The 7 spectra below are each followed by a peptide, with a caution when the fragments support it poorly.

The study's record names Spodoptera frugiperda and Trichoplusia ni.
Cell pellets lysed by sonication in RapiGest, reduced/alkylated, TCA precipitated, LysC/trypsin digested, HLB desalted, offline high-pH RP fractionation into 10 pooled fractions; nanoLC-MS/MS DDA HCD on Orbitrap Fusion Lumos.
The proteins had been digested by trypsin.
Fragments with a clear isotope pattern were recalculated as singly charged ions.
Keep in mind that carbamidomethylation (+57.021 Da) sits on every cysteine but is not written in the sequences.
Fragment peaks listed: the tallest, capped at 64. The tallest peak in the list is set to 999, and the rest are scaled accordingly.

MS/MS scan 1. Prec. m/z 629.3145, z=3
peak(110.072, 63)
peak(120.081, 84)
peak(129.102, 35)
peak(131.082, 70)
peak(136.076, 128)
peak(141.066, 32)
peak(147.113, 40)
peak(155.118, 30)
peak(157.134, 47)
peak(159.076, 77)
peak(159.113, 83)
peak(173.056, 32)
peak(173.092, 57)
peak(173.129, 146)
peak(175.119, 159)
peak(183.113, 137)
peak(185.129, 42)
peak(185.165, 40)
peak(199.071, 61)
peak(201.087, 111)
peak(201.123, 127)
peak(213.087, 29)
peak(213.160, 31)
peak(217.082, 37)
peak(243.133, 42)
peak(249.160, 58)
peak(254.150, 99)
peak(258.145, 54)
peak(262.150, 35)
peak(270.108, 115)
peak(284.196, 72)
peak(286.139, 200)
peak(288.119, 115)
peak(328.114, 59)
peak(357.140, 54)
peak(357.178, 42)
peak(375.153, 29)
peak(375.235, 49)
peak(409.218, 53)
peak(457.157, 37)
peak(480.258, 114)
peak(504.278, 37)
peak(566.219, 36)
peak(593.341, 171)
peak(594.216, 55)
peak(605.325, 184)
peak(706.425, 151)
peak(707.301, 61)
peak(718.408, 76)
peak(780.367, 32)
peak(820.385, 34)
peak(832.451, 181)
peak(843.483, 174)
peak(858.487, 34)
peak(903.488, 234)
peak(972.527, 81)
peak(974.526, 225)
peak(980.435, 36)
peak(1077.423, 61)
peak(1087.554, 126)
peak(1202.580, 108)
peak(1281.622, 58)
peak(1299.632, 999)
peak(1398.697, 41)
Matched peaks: 110.07 = immonium H; 120.08 = immonium F; 131.08 = internal-SA-28; 141.07 = internal-SA-18; 157.13 = internal-LA-28; 159.08 = internal-SA; 173.09 = internal-AE-28; 173.13 = a2; 175.12 = y1; 183.11 = b2-18; 185.13 = internal-LA; 199.07 = internal-ES-18; 201.09 = internal-AE; 201.12 = b2; 213.09 = internal-PD; 217.08 = internal-ES; 254.15 = b3-18; 262.15 = y2; 270.11 = internal-SAE-18; 288.12 = internal-SAE; 328.11 = internal-PDD; 375.15 = internal-SAES; 409.22 = y3; 457.16 = internal-PDDE; 480.26 = y4; 593.34 = y5; 594.22 = internal-PDDEH; 706.43 = y6; 707.30 = internal-PDDEHL; 843.48 = y7; 972.53 = y8; 1087.55 = y9; 1202.58 = y10; 1281.62 = y11-18; 1299.63 = y11; 1398.70 = y12
Likeliest peptide: LSAESVPDDEHLLAFSR
Match probability: 99%
Also possible: nothing close
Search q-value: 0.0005
Observed mass: 1884.922 Da

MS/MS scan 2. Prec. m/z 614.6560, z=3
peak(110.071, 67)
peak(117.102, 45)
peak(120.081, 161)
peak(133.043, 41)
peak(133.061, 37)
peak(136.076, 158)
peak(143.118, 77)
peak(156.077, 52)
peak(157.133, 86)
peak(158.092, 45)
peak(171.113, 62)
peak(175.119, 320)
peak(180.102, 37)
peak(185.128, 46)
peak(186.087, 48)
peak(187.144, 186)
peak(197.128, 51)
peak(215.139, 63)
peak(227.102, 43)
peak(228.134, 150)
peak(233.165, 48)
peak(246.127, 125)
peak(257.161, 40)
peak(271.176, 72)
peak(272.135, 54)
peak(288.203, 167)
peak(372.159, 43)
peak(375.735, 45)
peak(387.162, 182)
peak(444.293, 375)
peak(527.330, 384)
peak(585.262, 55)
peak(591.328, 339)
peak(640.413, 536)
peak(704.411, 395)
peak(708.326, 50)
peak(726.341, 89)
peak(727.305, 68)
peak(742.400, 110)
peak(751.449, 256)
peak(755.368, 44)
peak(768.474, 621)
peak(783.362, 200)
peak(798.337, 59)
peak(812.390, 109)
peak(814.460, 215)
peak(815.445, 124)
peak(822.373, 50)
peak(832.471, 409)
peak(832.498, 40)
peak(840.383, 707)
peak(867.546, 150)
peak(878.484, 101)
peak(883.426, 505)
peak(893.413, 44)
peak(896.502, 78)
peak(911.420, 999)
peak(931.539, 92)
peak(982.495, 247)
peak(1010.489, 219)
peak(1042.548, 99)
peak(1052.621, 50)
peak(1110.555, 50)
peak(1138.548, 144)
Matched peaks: 143.12 = internal-LG-28; 158.09 = y1-17; 171.11 = internal-LG; 175.12 = y1; 186.09 = internal-GGA; 227.10 = internal-PE; 228.13 = internal-VQ; 271.18 = y2-17; 272.14 = b2; 288.20 = y2; 387.16 = b3; 444.29 = y4; 527.33 = y5-64; 591.33 = y5; 640.41 = y6-64; 704.41 = y6; 708.33 = b6-18; 726.34 = b6; 755.37 = a7; 768.47 = y7-64; 783.36 = b7; 812.39 = a8; 815.45 = y7-17; 822.37 = b8-18; 832.47 = y7; 840.38 = b8; 867.55 = y8-64; 883.43 = a9; 893.41 = b9-18; 911.42 = b9; 931.54 = y8; 982.50 = a10; 1010.49 = b10; 1052.62 = y11-64; 1110.56 = a11; 1138.55 = b11
Likeliest peptide: DRDPELGGAVQLM(+15.99)GVLR
Match probability: 99%
Also possible: nothing close
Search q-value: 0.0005
Observed mass: 1840.946 Da

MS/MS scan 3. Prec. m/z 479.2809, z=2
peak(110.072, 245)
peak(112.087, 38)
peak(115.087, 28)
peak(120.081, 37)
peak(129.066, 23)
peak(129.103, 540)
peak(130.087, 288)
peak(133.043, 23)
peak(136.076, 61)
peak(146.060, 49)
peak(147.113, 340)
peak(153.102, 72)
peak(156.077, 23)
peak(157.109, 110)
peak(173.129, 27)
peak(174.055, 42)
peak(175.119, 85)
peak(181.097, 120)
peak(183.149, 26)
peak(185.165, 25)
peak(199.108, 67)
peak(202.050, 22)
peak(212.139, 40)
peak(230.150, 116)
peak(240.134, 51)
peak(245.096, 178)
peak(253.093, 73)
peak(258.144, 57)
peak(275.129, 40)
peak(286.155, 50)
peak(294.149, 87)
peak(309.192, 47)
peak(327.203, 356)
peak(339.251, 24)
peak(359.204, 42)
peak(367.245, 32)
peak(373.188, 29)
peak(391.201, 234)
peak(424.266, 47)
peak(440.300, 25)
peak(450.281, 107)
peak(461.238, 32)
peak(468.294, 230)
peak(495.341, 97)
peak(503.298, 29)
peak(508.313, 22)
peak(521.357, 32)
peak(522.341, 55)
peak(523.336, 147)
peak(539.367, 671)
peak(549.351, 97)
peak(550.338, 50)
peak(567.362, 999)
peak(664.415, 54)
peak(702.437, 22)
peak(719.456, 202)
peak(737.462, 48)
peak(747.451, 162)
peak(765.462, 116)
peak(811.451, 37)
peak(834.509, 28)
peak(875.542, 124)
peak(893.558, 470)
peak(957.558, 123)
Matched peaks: 112.09 = immonium R-17; 129.10 = y1-18; 130.09 = y1-17; 147.11 = y1; 230.15 = y2-64; 294.15 = y2; 327.20 = y3-64; 339.25 = a3; 367.25 = b3; 373.19 = y3-18; 391.20 = y3; 440.30 = a4; 450.28 = b4-18; 468.29 = b4; 508.31 = internal-PITVP; 539.37 = a5; 549.35 = b5-18; 550.34 = b5-17; 567.36 = b5; 664.42 = b6; 737.46 = y7-64; 747.45 = b7-64; 811.45 = b7; 957.56 = prec
Likeliest peptide: RPITVPM(+15.99)K
Match probability: 99%
Also possible: nothing close
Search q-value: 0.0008
Observed mass: 956.547 Da

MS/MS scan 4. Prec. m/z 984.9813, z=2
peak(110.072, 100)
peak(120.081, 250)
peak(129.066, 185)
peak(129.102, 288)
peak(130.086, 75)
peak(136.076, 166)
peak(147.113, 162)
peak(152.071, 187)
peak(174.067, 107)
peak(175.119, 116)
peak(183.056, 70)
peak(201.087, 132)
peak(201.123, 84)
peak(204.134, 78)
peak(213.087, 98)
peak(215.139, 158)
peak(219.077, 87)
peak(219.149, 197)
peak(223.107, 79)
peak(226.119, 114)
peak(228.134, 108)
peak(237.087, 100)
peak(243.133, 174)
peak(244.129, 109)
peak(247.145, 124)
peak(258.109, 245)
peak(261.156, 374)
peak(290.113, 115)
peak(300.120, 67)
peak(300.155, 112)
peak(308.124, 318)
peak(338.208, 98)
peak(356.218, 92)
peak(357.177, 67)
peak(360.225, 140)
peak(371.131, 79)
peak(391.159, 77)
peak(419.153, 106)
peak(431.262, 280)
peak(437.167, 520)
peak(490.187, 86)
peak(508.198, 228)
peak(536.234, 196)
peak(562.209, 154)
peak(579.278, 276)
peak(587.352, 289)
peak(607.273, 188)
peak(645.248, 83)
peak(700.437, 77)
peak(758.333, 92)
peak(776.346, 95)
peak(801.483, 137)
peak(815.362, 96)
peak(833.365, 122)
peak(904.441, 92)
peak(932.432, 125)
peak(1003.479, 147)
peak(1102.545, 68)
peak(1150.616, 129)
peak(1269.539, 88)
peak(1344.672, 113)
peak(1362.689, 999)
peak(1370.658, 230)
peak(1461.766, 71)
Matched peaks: 129.10 = y1-18; 130.09 = y1-17; 136.08 = immonium Y; 147.11 = y1; 215.14 = a2; 243.13 = b2; 244.13 = y2-18; 338.21 = b3-18; 356.22 = b3; 776.35 = y7-18
Likeliest peptide: ELLAYLNGETATCASIDK
Match probability: 60%
Also possible: nothing close
Observed mass: 1967.948 Da

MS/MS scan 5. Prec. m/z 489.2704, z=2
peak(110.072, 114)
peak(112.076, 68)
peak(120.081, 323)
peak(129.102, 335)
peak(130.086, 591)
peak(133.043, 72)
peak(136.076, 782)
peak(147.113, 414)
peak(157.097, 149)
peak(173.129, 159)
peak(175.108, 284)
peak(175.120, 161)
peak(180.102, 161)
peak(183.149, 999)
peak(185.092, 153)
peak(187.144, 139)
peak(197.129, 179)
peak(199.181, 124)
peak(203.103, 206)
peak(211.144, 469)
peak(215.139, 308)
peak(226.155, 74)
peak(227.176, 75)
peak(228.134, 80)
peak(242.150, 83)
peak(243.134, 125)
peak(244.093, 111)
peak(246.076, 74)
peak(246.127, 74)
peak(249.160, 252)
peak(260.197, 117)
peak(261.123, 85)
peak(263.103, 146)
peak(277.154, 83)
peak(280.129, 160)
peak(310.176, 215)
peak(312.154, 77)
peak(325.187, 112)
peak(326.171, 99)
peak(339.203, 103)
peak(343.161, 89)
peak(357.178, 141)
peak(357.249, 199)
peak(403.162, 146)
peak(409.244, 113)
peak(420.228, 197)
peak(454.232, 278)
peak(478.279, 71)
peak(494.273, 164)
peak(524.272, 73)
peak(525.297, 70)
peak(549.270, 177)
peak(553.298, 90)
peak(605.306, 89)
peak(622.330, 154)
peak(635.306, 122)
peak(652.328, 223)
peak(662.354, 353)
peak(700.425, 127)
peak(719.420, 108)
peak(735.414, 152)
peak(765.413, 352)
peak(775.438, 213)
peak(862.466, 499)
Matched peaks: 129.10 = y1-18; 130.09 = y1-17; 133.04 = immonium C(cam); 147.11 = y1; 175.11 = a2; 185.09 = b2-18; 203.10 = b2; 260.20 = y2; 403.16 = internal-LEC; 420.23 = y3; 549.27 = y4; 662.35 = y5; 775.44 = y6
Likeliest peptide: TTILECLK
Match probability: 99%
Also possible: nothing close
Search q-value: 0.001
Observed mass: 976.526 Da

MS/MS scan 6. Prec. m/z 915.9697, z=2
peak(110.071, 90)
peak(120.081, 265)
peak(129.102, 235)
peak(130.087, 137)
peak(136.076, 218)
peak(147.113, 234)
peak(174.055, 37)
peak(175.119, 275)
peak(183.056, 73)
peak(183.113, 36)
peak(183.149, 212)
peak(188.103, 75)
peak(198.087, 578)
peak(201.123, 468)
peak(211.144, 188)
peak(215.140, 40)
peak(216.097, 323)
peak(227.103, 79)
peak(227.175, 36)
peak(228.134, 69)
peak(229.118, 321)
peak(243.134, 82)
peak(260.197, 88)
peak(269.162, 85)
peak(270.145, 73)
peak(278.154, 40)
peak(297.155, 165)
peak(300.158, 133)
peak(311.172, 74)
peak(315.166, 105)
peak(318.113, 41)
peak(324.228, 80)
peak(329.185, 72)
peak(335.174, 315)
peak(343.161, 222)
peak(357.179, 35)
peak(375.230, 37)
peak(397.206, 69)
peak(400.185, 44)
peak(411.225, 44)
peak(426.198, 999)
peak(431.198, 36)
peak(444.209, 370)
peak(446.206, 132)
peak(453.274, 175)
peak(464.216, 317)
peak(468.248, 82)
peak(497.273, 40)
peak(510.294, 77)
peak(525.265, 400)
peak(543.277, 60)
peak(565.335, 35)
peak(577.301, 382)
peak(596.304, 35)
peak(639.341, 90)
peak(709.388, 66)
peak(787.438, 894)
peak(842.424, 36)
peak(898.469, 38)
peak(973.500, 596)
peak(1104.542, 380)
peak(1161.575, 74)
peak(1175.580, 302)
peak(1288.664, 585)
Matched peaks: 129.10 = y1-18; 130.09 = y1-17; 147.11 = y1; 183.15 = internal-PI-28; 188.10 = internal-NT-28; 198.09 = internal-NT-18; 201.12 = a2; 211.14 = internal-PI; 215.14 = internal-LE-28; 216.10 = internal-NT; 227.10 = internal-EP; 227.18 = internal-IL; 228.13 = internal-IN; 229.12 = b2; 243.13 = internal-LE; 278.15 = y2; 300.16 = internal-LEG; 315.17 = a3; 318.11 = internal-MGE; 324.23 = internal-PIL; 335.17 = y3; 343.16 = b3; 397.21 = internal-GEPI; 426.20 = b4-18; 431.20 = internal-LEGM; 444.21 = b4; 446.21 = y4-18; 453.27 = internal-EPIL; 464.22 = y4; 510.29 = internal-PILEG; 525.27 = b5-18; 543.28 = b5; 577.30 = y5; 639.34 = b6-17; 709.39 = b7-18; 787.44 = y7; 898.47 = y8-18; 973.50 = y9; 1104.54 = y10; 1175.58 = y11; 1288.66 = y12
Likeliest peptide: DINTVLAMGEPILEGMK
Match probability: 99%
Also possible: nothing close
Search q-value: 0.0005
Observed mass: 1829.925 Da

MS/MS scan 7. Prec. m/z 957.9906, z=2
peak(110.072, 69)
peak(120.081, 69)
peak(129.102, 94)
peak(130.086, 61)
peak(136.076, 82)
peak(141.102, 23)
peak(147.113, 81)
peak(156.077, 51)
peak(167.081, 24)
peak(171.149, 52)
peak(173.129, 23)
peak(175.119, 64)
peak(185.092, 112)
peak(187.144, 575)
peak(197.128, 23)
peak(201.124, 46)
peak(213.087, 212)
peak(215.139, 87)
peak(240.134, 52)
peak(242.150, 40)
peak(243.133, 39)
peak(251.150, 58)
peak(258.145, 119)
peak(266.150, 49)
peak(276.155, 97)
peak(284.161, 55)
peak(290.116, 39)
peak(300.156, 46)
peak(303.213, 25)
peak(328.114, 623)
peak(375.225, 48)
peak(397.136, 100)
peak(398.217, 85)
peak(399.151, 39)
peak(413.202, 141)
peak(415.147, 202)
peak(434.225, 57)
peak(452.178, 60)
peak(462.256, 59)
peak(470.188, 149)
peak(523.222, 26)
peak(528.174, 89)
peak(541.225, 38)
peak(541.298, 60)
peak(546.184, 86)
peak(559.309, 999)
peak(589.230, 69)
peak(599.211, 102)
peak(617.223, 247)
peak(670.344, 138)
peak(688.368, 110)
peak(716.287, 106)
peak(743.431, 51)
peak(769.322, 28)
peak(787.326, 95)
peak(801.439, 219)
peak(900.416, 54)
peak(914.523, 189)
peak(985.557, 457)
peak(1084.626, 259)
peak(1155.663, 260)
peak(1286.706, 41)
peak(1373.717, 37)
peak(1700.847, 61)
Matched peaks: 129.10 = y1-18; 130.09 = y1-17; 147.11 = y1; 167.08 = internal-PS-18; 185.09 = internal-PS; 187.14 = a2; 197.13 = b2-18; 213.09 = internal-PD; 215.14 = b2; 242.15 = internal-AVA; 243.13 = internal-LE; 258.15 = y2-18; 266.15 = internal-PSV-18; 276.16 = y2; 284.16 = internal-PSV; 290.12 = internal-SMA; 328.11 = internal-PDD; 375.23 = y3; 413.20 = internal-EPSV; 415.15 = internal-PDDS; 462.26 = y4; 541.30 = y5-18; 546.18 = internal-PDDSM; 559.31 = y5; 617.22 = internal-PDDSMA; 670.34 = y6-18; 801.44 = y7; 914.52 = y8; 985.56 = y9; 1084.63 = y10; 1155.66 = y11; 1286.71 = y12; 1700.85 = y16
Likeliest peptide: TIPDDSMAVALLEPSVEK
Match probability: 99%
Also possible: nothing close
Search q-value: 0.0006
Protein's organism: Spodoptera frugiperda
Observed mass: 1913.967 Da